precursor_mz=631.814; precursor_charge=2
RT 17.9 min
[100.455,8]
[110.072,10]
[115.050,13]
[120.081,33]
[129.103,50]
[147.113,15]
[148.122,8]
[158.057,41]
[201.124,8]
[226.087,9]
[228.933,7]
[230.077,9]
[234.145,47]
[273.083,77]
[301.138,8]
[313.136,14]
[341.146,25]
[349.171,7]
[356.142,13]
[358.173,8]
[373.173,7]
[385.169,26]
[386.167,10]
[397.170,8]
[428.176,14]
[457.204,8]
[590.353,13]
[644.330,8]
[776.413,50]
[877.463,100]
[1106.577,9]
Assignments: {"129.103": "y1-H2O", "147.113": "y1", "158.057": "b1", "234.145": "y2", "273.083": "b2", "349.171": "y3", "358.173": "a3", "386.167": "b3", "590.353": "y5", "776.413": "y7", "877.463": "y8"}
Peptide: [+43.0058]-NDITGELKDSK
Conf.: high
Could also be: none
Modified residues: carbamylation on the N-terminus
Elemental formula: C51H87N15O22
Theoretical neutral mass: 1261.6150 Da
Bonds covered: 8 of 10
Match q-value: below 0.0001
From protein: NAD(P)H dehydrogenase [quinone] 1 (Nqo1, Q64669)
Position in protein: 54-64
Protein's organism: Mus musculus
Residues the ladder does not order: G5-E6, L7-K8

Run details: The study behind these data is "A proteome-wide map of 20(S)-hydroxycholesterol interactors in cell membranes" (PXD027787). Species sampled: Mus musculus. Recorded for this sample: strain: NIH3T3; material: cell lysate; extract: biotinylated 20(S)-hydroxycholesterol probe pulldown. Cleaved with trypsin. The experiment used HCD for fragmentation.